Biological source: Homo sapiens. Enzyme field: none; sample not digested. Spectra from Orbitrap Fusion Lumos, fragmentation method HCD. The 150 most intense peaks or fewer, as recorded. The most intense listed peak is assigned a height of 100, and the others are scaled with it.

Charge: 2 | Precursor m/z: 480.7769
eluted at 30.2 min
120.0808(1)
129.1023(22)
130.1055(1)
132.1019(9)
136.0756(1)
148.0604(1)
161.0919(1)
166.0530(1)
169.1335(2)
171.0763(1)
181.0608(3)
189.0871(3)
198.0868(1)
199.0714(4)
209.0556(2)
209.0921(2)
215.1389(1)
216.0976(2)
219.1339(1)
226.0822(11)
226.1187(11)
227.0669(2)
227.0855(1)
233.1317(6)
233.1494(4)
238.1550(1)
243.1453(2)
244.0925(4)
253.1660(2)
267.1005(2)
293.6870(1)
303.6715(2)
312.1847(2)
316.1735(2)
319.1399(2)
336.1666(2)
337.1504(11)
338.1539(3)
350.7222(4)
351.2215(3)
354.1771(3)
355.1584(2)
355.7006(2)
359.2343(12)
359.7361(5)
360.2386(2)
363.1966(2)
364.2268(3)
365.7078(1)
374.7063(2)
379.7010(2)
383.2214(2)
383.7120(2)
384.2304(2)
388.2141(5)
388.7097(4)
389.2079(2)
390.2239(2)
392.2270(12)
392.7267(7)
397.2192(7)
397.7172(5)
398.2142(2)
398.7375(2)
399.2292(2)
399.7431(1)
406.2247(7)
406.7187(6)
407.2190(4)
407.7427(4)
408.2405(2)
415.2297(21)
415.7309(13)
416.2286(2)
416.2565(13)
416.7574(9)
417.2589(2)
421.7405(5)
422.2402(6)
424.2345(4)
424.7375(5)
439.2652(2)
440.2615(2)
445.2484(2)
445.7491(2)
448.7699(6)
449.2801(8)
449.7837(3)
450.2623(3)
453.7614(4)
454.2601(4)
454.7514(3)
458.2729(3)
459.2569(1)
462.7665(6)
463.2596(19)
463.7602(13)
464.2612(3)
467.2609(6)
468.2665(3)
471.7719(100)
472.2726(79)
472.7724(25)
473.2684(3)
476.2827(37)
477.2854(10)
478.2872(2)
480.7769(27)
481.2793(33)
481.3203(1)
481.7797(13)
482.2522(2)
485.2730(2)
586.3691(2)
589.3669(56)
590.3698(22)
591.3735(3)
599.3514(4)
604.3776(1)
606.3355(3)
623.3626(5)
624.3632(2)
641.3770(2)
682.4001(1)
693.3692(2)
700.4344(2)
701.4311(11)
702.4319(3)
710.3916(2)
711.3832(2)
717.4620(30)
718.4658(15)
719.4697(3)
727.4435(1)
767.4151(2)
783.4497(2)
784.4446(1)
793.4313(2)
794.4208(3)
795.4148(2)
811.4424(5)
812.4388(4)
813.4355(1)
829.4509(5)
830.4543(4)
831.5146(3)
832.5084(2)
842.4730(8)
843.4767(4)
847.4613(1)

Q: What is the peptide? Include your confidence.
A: ENKIRSTL
Probability: 99%
Runners-up: none

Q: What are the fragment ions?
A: y1 132.1019; int ST-CO 161.0919; int ST-H2O 171.0763; int ST 189.0871; y2-H2O 215.1389; a2 216.0976; b2-H2O 226.0822; b2-NH3 227.0669; b2-H2O M+1 227.0855; y2 233.1494; int NK 243.1453; b2 244.0925; b5-H2O++ 312.1847; y6-NH3++ 350.7222; y6-NH3++ M+1 351.2215; b3-H2O 354.1771; b3-NH3 355.1584; b6-H2O++ 355.7006; y6++ 359.2343; y6++ M+1 359.7361; y6++ M+2 360.2386; b7-H2O++ 406.2247; b7-NH3++ 406.7187; b7-NH3++ M+1 407.2190; y7-NH3++ 407.7427; y7-NH3++ M+1 408.2405; b7++ 415.2297; b7++ M+1 415.7309; b7++ M+2 416.2286; y7++ 416.2565; y7++ M+1 416.7574; y7++ M+2 417.2589; y4-H2O 458.2729; y4-NH3 459.2569; b4-H2O 467.2609; b4-H2O M+1 468.2665; p-H2O++ 471.7719; p-H2O++ M+1 472.2726; p-H2O++ M+2 472.7724; y4 476.2827; y4 M+1 477.2854; y4 M+2 478.2872; p++ 480.7769; b4 485.2730; y5 589.3669; y5 M+1 590.3698; y5 M+2 591.3735; b5-H2O 623.3626; b5-H2O M+1 624.3632; b5 641.3770; y6-NH3 700.4344; b6-H2O 710.3916; b6-NH3 711.3832; y6 717.4620; y6 M+1 718.4658; y6 M+2 719.4697; b7-H2O 811.4424; b7-H2O M+1 812.4388; b7-H2O M+2 813.4355; b7 829.4509; b7 M+1 830.4543

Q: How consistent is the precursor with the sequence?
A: The calculated value is m/z 480.7773, and the resulting error is -0.8 ppm.

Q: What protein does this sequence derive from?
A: F-actin-capping protein subunit beta (CAPZB, P47756), residues 221 to 228.

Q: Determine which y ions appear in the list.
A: y1, y2, y4, y5, y6 and y7.

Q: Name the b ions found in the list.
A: b2, b4, b5 and b7.